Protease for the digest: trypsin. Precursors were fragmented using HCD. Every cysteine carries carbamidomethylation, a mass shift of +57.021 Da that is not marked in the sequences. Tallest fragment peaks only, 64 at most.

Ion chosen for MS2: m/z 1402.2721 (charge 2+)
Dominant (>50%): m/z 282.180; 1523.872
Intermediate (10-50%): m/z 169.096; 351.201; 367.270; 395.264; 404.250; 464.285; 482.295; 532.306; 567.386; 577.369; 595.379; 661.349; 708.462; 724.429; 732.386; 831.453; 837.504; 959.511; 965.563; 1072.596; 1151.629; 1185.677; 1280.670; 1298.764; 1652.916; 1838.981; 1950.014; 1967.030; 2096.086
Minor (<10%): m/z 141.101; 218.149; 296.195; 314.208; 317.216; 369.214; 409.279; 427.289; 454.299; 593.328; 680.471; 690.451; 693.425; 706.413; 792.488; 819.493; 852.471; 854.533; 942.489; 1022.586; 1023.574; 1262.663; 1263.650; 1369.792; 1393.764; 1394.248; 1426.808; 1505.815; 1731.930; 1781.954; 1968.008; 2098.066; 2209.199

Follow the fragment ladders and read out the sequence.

The precursor's neutral mass is 2802.530 Da, given m/z 1402.2721 and charge 2+.

The y series is read from the C-terminus and starts from water plus a proton (19.018):
y2 218.149: +199.131 = a gap that could be A + K
y3 317.216: +99.067 = V
y4 404.250: +87.034 = S
y5 532.306: +128.056 = Q
y6 661.349: +129.043 = E
y7 732.386: +71.037 = A
y8 831.453: +99.067 = V
y9 959.511: +128.058 = Q
y10 1072.596: +113.085 = L/I
y11 1185.677: +113.081 = L/I
y12 1298.764: +113.087 = L/I
y13 1369.792: +71.028 = A
y14 1426.808: +57.016 = G
y15 1523.872: +97.064 = P
y16 1652.916: +129.044 = E
y17 1781.954: +129.038 = E
y18 1838.981: +57.027 = G
y19 1967.030: +128.049 = Q
y20 2096.086: +129.056 = E
From the final y ion to the whole peptide (MH+): 707.45 = a gap (residues unknown)

b ladder, starting at 1.007 for a proton, read from the N-terminus:
b2 169.096: +168.089 = a gap that could be A + P
b3 282.180: +113.084 = L/I
b4 395.264: +113.084 = L/I
b5 482.295: +87.031 = S
b6 595.379: +113.084 = L/I
b7 708.462: +113.083 = L/I
b8 837.504: +129.042 = E
b9 965.563: +128.059 = Q
b10 1022.586: +57.023 = G
b11 1151.629: +129.043 = E
b12 1280.670: +129.041 = E

Result: {168.089}LLSLLEQGEEPGALLLQVAEQSV{199.131}, incomplete where a mass is shown. Leu and Ile weigh the same, so both are written L.

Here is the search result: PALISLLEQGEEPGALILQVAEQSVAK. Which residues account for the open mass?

Gap 168.089 -> PA (168.090)
Gap 199.131 -> AK (199.132)
Peptide mass: 2802.538 Da (calculated).

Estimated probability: 99%
Fragment matches: {"1523.87": "y15", "282.18": "b3", "577.37": "b6-H2O", "732.39": "y7", "1280.67": "b12", "595.38": "b6", "464.29": "b5-H2O", "1838.98": "y18", "395.26": "b4", "1072.60": "y10", "837.50": "b8", "708.46": "b7", "965.56": "b9", "482.30": "b5", "367.27": "a4", "169.10": "b2", "831.45": "y8", "1151.63": "b11", "959.51": "y9", "661.35": "y6", "1652.92": "y16", "404.25": "y4", "1185.68": "y11", "2096.09": "y20", "532.31": "y5", "1298.76": "y12", "1967.03": "y19", "567.39": "a6", "1950.01": "y19-NH3", "1393.76": "p-NH3²⁺", "819.49": "b8-H2O", "1022.59": "b10", "1262.66": "b12-H2O", "1781.95": "y17", "680.47": "a7", "942.49": "y9-NH3", "690.45": "b7-H2O", "1263.65": "b12-NH3", "314.21": "internal-LIS", "317.22": "y3", "218.15": "y2", "296.20": "internal-LIS-H2O", "454.30": "a5", "1369.79": "y13", "427.29": "internal-LISL", "141.10": "a2", "1426.81": "y14"}